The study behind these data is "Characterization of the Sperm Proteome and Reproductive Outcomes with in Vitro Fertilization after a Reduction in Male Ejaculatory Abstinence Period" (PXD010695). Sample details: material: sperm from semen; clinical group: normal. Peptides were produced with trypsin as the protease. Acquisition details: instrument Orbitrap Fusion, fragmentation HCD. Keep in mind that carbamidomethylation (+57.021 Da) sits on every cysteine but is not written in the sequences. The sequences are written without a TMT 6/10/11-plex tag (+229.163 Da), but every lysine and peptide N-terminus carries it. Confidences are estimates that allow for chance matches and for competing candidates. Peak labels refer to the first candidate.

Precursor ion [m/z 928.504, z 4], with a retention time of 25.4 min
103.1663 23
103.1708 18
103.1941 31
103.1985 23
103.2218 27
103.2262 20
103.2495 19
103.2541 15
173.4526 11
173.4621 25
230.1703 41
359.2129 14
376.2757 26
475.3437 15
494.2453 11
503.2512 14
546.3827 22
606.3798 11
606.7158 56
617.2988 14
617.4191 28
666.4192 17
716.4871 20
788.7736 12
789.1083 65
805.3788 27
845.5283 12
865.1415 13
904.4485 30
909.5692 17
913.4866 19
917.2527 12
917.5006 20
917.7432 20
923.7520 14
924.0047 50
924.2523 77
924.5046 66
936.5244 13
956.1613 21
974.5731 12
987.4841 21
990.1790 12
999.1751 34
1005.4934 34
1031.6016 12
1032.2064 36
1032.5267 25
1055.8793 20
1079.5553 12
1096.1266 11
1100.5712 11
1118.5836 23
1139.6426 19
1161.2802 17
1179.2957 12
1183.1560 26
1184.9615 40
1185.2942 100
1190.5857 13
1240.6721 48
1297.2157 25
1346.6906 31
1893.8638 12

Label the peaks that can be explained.
376.2757  y(1) +K
475.3437  y(2) +V
546.3827  y(3) +A
617.4191  y(4) +A
716.4871  y(5) +V
845.5283  y(6) +E
974.5731  y(7) +E
666.4192  y(8)++ +K
909.5692  y(10)++ +KE
606.7158  y(10)+++
1031.6016  y(12)++ +ED
1096.1266  y(13)++ +E
1139.6426  y(14)++ +S
1183.1560  y(15)++ +S
789.1083  y(15)+++
1240.6721  y(16)++ +D
1297.2157  y(17)++ +L
865.1415  y(17)+++
936.5244  y(19)+++ +TI
359.2129  b(1) +E
617.2988  b(3) +EE
805.3788  b(5) +TS
904.4485  b(6) +V
1005.4934  b(7) +T
1118.5836  b(8) +I
1346.6906  b(10) +LD
1893.8638  b(15)
1190.5857  b(17)++ +KE
956.1613  b(19)+++ +KE
999.1751  b(20)+++ +E
1032.2064  b(21)+++ +V
1055.8793  b(22)+++ +A
1079.5553  b(23)+++ +A
987.4841  b(7)-H2O
1100.5712  b(8)-H2O
924.0047  p-H2O++++
924.2523  p-NH3++++
230.1703  cleaved tag
924.5046  p-NH3++++ isotope

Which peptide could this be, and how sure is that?
EEETSVTILDSSEEDKEKEEVAAVK
Conf.: very strong
Other contenders: none

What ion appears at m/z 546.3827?
The peak at m/z 546.3827 is assigned to y(3), which represents the last 3 residues (AVK), charge 1+.